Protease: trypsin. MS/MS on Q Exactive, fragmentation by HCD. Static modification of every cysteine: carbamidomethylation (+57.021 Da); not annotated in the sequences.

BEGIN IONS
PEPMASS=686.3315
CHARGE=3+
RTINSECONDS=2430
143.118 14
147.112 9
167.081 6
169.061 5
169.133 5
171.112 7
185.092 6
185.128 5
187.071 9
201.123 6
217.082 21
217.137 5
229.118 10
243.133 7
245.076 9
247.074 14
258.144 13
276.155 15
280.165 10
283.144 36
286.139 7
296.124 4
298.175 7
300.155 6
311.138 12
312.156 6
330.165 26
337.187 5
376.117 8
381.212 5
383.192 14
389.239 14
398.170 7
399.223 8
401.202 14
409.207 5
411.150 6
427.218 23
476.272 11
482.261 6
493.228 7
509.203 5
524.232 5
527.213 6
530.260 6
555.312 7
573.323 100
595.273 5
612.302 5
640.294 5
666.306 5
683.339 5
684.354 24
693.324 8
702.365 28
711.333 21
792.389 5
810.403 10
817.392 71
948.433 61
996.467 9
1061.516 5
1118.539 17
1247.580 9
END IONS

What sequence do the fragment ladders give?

Neutral mass 2055.973 Da (precursor m/z 686.3315, 3+).

Series: y; read from: C-terminus; start: water plus a proton (19.018):
y1 147.112: +128.094 = K
y2 276.155: +129.043 = E
y3 389.239: +113.084 = L/I
y4 476.272: +87.033 = S
y5 573.323: +97.051 = P
y6 702.365: +129.042 = E
y7 817.392: +115.027 = D
y8 948.433: +131.041 = M
y9 1061.516: +113.083 = L/I
y10 1118.539: +57.023 = G
y11 1247.580: +129.041 = E
Taking the last y ion from MH+ leaves 809.40 = an open gap

Here is the b series, read from the N-terminus and starting from a proton (1.007):
b2 311.138: +310.131 = possibly F + Y (order not shown)
b3 398.170: +87.032 = S
b4 527.213: +129.043 = E
b5 640.294: +113.081 = L/I
b6 711.333: +71.039 = A
b7 810.403: +99.070 = V
b? 996.467: +186.064 = possibly W, or A + D, or E + G (order not shown)

The steps fix <gap 310.131>SELAVEGLMDEPSLEK, where a mass stands for residues that they leave open. Leu and Ile weigh the same, so both are written L.

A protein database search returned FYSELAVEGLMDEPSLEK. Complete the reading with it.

310.131 Da is FY, whose residues add up to 310.132.
Its calculated mass is 2055.971 Da, and the precursor gives 2055.973.

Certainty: firm, 99%
Fragment ions:
| m/z | ion |
|---|---|
| 143.118 | int. AV-28 |
| 147.112 | y1 |
| 167.081 | int. PS-18 |
| 169.061 | int. EG-18 |
| 171.112 | int. AV |
| 185.092 | int. PS |
| 185.128 | int. LA |
| 187.071 | int. EG |
| 201.123 | int. SL |
| 217.082 | int. SE |
| 229.118 | int. VE |
| 243.133 | int. EL |
| 245.076 | int. DE |
| 247.074 | int. MD |
| 258.144 | y2-18 |
| 276.155 | y2 |
| 280.165 | int. PSL-18 |
| 283.144 | a2 |
| 286.139 | int. VEG |
| 298.175 | int. PSL |
| 300.155 | int. AVE |
| 311.138 | b2 |
| 312.156 | int. SEL-18 |
| 330.165 | int. SEL |
| 376.117 | int. MDE |
| 389.239 | y3 |
| 398.170 | b3 |
| 399.223 | int. VEGL |
| 401.202 | int. SELA |
| 427.218 | int. EPSL |
| 476.272 | y4 |
| 493.228 | int. YSEL |
| 509.203 | b4-18 |
| 527.213 | b4 |
| 555.312 | y5-18 |
| 573.323 | y5 |
| 612.302 | a5 |
| 640.294 | b5 |
| 683.339 | a6 |
| 684.354 | y6-18 |
| 693.324 | b6-18 |
| 702.365 | y6 |
| 711.333 | b6 |
| 792.389 | b7-18 |
| 810.403 | b7 |
| 817.392 | y7 |
| 948.433 | y8 |
| 996.467 | b9 |
| 1061.516 | y9 |
| 1118.539 | y10 |
| 1247.580 | y11 |